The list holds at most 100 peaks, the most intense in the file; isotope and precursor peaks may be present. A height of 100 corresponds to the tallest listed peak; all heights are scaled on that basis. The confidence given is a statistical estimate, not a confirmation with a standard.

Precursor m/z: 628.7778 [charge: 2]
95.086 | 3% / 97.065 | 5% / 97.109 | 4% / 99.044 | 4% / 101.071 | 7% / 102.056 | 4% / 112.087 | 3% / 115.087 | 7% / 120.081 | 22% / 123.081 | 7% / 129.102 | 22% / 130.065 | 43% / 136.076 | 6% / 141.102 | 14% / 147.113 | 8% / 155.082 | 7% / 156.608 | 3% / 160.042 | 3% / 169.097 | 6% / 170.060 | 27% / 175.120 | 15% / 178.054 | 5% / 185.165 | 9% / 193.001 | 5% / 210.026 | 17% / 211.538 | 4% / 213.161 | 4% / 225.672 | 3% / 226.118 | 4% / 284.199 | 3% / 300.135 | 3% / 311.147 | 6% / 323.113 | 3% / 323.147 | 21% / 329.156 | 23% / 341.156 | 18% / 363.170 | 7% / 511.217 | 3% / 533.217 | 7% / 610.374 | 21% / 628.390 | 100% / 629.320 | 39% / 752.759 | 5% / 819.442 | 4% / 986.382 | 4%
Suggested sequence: unassigned
Neutral mass: 1255.541 Da

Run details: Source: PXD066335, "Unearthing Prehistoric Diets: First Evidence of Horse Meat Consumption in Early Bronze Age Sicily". The material is from Homo sapiens. Conditions of this sample: material: pottery residue (ceramic sherd powder); setting: archaeological site, Early Bronze Age ritual enclosure; time: Early Bronze Age (third millennium BCE); extract: sequential acidic and alkaline SDS extraction, pooled. The protease used was trypsin. Instrument used: Q Exactive Plus. Fragment peaks have been charge-reduced to 1+ wherever their charge could be determined.